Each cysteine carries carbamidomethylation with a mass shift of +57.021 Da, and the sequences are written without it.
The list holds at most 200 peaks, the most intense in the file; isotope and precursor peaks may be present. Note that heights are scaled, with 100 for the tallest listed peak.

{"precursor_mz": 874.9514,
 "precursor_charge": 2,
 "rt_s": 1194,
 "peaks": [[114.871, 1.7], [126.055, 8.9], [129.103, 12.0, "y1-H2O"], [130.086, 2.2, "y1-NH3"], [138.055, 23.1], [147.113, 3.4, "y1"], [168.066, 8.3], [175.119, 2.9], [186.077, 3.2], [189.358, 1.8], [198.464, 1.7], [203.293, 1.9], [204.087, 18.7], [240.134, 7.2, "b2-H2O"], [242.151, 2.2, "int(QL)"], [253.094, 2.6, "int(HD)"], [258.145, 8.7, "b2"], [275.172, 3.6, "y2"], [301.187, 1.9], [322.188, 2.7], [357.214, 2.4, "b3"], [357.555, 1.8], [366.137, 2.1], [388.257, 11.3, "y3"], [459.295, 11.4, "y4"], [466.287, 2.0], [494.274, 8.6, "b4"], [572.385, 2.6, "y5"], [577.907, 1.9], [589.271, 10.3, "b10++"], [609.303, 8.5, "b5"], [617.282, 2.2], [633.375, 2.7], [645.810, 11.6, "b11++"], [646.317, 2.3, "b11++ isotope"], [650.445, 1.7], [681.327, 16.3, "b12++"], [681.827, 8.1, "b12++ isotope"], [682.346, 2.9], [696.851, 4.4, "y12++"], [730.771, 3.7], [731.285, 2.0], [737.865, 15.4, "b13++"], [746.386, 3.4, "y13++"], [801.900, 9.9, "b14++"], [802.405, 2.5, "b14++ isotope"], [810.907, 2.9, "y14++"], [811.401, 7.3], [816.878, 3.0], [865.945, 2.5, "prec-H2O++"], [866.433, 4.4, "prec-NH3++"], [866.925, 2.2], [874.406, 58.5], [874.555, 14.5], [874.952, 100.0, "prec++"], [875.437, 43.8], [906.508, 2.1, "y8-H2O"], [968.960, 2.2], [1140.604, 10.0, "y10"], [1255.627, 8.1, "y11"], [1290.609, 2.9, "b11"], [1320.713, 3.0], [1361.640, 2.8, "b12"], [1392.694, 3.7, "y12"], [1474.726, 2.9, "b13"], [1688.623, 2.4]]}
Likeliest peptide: KEVHDSESHQLALQK 99%
Elemental formula: C74H121N23O26
Calculated monoisotopic mass: 1747.8853 Da
Mass error: +1.7 ppm
Share of listed intensity explained: 57%
Cleavages seen: 10 of 14
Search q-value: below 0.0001
Source protein: Serine/threonine-protein kinase MRCK beta (CDC42BPB, Q9Y5S2)
Organism: Homo sapiens
Observed mass: 1747.888 Da
Order not fixed by the main ion series: S6-Q10

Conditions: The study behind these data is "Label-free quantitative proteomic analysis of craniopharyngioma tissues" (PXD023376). Organism(s): Homo sapiens. Label-free proteomic comparison of the two craniopharyngioma subtypes, adamantinomatous (ACP) and papillary (PCP), using frozen tumor tissue. Six ACP and six PCP tumors were each analysed by single-run LC-MS/MS to find subtype-associated protein changes. Conditions of this sample: material: tumor tissue; clinical group: papillary craniopharyngioma. Digested with trypsin. Instrument: Q Exactive Plus; fragmentation: HCD.